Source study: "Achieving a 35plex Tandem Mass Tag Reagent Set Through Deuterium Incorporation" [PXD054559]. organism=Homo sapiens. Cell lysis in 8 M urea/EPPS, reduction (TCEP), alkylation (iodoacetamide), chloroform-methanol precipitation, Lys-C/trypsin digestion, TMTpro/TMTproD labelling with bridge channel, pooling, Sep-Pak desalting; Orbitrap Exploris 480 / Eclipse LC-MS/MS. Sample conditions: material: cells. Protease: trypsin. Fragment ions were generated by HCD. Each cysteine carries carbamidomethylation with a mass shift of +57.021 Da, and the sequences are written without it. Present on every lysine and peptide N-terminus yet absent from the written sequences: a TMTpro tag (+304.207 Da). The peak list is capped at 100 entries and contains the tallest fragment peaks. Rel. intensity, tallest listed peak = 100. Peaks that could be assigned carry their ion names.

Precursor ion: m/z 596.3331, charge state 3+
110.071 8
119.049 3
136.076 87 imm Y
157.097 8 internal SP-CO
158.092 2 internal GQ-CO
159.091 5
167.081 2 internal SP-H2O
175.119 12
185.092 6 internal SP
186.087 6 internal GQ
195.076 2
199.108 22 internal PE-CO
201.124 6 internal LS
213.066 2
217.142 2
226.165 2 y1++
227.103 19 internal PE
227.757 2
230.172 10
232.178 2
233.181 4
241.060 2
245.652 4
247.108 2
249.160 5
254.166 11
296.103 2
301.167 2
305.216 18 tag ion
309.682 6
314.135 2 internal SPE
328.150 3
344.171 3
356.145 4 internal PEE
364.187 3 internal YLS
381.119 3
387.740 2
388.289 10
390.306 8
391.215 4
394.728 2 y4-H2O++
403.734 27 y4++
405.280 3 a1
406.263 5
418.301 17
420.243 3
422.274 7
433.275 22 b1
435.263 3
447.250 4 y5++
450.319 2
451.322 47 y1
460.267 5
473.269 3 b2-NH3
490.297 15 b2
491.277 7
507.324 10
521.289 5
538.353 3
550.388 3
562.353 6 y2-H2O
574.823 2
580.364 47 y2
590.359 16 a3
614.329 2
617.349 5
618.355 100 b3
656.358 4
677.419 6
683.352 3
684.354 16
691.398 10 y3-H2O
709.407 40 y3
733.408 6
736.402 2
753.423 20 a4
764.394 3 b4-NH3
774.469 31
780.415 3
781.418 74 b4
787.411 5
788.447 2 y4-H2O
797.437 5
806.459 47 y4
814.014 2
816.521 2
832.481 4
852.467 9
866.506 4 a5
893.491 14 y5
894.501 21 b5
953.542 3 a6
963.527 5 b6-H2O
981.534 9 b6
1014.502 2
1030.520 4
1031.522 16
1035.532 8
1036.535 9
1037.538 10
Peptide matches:
1) QGQYLSPEEK - confident, 99%
Modifications: only the fixed ones | Chemical formula: C67[13C]14H129N15[15N]4O25 | Mass error: +0.9 ppm | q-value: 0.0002 | Protein's organism: Homo sapiens | Precursor neutral mass: 1785.977 Da